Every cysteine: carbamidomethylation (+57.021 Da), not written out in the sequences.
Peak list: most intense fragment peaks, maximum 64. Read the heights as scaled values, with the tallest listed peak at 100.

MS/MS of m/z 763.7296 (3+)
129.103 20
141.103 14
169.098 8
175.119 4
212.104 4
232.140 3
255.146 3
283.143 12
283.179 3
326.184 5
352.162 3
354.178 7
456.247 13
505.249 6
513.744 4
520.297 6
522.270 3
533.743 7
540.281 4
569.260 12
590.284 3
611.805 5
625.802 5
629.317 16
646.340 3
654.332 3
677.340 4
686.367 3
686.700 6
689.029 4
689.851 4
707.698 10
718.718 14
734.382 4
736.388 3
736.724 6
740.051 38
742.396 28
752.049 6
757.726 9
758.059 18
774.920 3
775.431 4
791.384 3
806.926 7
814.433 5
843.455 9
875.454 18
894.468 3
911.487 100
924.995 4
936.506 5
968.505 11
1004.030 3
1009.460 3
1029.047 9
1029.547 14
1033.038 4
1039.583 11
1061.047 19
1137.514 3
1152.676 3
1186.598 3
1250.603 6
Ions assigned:
  175.119 y1 +R
  629.317 y5
  814.433 y7 +GK
  911.487 y8 +P
  456.247 y8++
  1039.583 y9 +K
  520.297 y9++
  1152.676 y10 +L
  806.926 y14++
  875.454 y15++ +H
  924.995 y16++ +V
  968.505 y17++ +S
  1004.030 y18++ +A
  1061.047 y20++ +GG
  707.698 y20+++
  740.051 y21+++ +P
  169.098 b2 +AP
  283.143 b4 +GG
  354.178 b5 +A
  540.281 b7 +SV
  677.340 b8 +H
  791.384 b9 +N
  1009.460 b11 +AM[+15.9949]
  1137.514 b12 +Q
  569.260 b12++
  1250.603 b13 +L
  625.802 b13++
  689.851 b14++ +K
  894.468 y8-NH3
  843.455 y15-CH4SO++
  936.506 y17-CH4SO++
  1029.047 y20-CH4SO++
  522.270 b7-H2O
  1186.598 b13-CH4SO
  141.103 a2
  255.146 a4
  326.184 a5
  742.396 parent-CH4SO+++
  757.726 parent-H2O+++
  758.059 parent-NH3+++
  212.104 internal PN
  283.179 internal KPG
  1029.547 y20-CH4SO++ 13C
Candidate sequences:
- APGGASVHNAM[+15.9949]QLKPGKPNGWR [99%]
Mods: oxidation on M11
Calculated mass: 2288.1597 Da
Error: +3.2 ppm
Share of listed intensity explained: 81%
Protein match: ADP-ribosylhydrolase ARH1 (ADPRH, P54922)
Protein positions: 98-119
Taxon: Homo sapiens
Order not shown by the fragments: A10-M11, G16-K17, P18-W21

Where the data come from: Sample organism: Homo sapiens. Digestion enzyme: trypsin. Fragmentation mode: HCD.